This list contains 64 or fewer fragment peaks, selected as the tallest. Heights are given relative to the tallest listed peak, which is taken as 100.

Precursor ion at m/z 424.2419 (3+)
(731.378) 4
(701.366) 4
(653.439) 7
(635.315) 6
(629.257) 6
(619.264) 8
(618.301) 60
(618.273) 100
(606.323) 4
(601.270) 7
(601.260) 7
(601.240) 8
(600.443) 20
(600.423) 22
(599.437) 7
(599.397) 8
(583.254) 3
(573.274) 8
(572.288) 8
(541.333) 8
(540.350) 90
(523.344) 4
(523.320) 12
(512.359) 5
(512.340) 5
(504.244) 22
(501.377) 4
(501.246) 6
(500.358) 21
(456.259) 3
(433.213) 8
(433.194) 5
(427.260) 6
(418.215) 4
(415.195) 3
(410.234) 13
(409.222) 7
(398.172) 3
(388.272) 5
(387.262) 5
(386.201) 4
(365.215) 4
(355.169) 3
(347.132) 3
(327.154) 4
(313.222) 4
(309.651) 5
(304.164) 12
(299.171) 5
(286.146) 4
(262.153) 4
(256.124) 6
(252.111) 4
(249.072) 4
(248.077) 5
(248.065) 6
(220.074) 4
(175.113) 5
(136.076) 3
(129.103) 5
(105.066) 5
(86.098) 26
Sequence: KLANLINAEER [99%]
Mods: none
Monoisotopic mass: 1269.7041 Da
Error: -0.2 ppm
Matched intensity: 49%
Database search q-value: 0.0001
From protein: DNA mismatch repair protein Msh6 (MSH6, P52701)
Residues: 1014-1024
Stretches of unproven order: K1-A3, A8-E9, E10-R11
Ion assignments: {"304.164": "y2", "504.244": "y4", "618.273": "y5", "309.651": "y5 2+", "731.378": "y6", "313.222": "b3", "427.260": "b4", "540.350": "b5", "653.439": "b6", "286.146": "y2-H2O", "415.195": "y3-H2O", "601.260": "y5-NH3", "410.234": "b4-NH3", "523.320": "b5-NH3", "512.359": "a5", "299.171": "internal LAN", "86.098": "imm(L/I)"}

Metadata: Sample origin: Homo sapiens. Tryptic digest of 4 µg cell lysate injected directly onto a 2 m, 100 µm i.d. monolithic silica C18 capillary column; 8 h gradient at 500 nL/min; TripleTOF 5600; triplicate measurements. The sample: strain: induced pluripotent stem cell line 606A1, passage 46; material: cell lysate. Protease: trypsin. Instrument used: TripleTOF 5600.